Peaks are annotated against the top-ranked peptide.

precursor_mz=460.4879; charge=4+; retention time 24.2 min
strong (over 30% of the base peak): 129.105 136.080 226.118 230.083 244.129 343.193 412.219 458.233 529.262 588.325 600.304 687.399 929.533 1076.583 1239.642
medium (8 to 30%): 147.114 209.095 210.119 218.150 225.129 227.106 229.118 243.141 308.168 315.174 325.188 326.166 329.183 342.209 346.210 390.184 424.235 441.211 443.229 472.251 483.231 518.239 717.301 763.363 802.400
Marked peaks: 147.114 is y1 +K, 218.150 is y2 +A, 346.210 is y3 +Q, 588.325 is y5 +EL, 687.399 is y6 +V, 929.533 is y8 +NK, 1076.583 is y9 +M(ox), 1239.642 is y10 +Y, 244.129 is b2 +KD, 343.193 is b3 +V, 458.233 is b4 +D, 529.262 is b5 +A, 600.304 is b6 +A, 763.363 is b7 +Y, 329.183 is y3-NH3, 226.118 is b2-H2O, 227.106 is b2-NH3, 325.188 is b3-H2O, 326.166 is b3-NH3, 802.400 is b14-H2O++, 229.118 is VE internal, 390.184 is M(ox)NK internal
Ranked matches: {"KDVDAAYM(ox)NKVELQAK": "99%"}
Mods: oxidation on M8
Precursor mass error: -1.0 ppm
Bonds covered: 12 of 15
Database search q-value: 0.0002
Precursor neutral mass: 1837.922 Da

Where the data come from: Organism(s): Homo sapiens. Sample conditions: strain: HEK293T; material: cells; treatment: FLAG-His-UFM1 delta C3 (non-conjugatable control); extract: pull-down of UFM1-binding proteins under denaturing conditions, SDS-PAGE gel bands. Digested with trypsin. For these measurements the instrument was TripleTOF 5600.